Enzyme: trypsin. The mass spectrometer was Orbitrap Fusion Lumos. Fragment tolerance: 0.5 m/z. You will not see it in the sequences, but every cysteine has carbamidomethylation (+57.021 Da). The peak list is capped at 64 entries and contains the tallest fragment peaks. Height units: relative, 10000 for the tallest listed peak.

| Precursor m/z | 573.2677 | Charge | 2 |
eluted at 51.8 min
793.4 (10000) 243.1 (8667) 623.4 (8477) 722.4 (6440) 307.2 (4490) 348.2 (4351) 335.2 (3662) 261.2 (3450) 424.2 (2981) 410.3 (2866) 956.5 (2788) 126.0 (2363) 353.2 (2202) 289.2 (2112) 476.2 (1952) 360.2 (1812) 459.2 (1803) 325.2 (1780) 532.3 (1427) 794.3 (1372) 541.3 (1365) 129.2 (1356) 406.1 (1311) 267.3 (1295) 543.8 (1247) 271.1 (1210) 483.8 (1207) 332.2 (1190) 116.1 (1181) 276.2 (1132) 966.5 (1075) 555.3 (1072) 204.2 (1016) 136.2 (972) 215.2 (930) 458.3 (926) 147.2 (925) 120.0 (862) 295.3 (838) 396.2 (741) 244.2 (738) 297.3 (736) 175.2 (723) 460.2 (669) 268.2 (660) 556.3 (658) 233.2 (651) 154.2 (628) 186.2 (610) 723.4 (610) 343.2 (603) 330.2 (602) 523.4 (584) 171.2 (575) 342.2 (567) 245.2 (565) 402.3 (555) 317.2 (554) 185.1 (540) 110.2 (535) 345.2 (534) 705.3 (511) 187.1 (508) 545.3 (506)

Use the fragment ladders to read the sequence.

At charge 2+, a precursor m/z of 573.2677 gives a neutral mass of 1144.521 Da.

Series: y; read from: C-terminus; start: water plus a proton (19.018):
y1 147.2: +128.2 = K/Q
y2 204.2: +57.0 = G
y3 261.2: +57.0 = G
y4 348.2: +87.0 = S
y5 476.2: +128.0 = K/Q
y6 623.4: +147.2 = F
y7 722.4: +99.0 = V
y8 793.4: +71.0 = A
y9 956.5: +163.1 = Y
The gap from the last y ion to the whole peptide (MH+) is 189.0, which corresponds to an unresolved gap

Reading the b ions from the N-terminus, with a proton (1.007) as the start:
b? 353.2: +352.2 = an unresolved gap
b? 424.2: +71.0 = A
b? 523.4: +99.2 = V

Partial sequence: <189.0>YAVF(K/Q)SGG(K/Q).

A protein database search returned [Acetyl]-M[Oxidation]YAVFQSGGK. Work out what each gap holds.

189.0 Da is [Acetyl]-M[Oxidation], whose residues add up to 189.046.
Its calculated mass is 1144.522 Da, and the precursor gives 1144.521.

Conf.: high, 99%
What each peak is: 793.4 y8, 243.1 y3-H2O, 623.4 y6, 722.4 y7, 348.2 y4, 335.2 b2-H2O, 261.2 y3, 424.2 b3, 956.5 y9, 353.2 b2, 476.2 y5, 459.2 y5-NH3, 325.2 a2, 794.3 y8 isotope, 129.2 y1-H2O, 406.1 b3-H2O, 204.2 y2, 136.2 Y immonium, 458.3 y5-H2O, 147.2 y1, 120.0 F immonium, 396.2 a3, 460.2 y5-NH3 isotope, 186.2 y2-H2O, 723.4 y7 isotope, 330.2 y4-H2O, 523.4 b4, 705.3 y7-NH3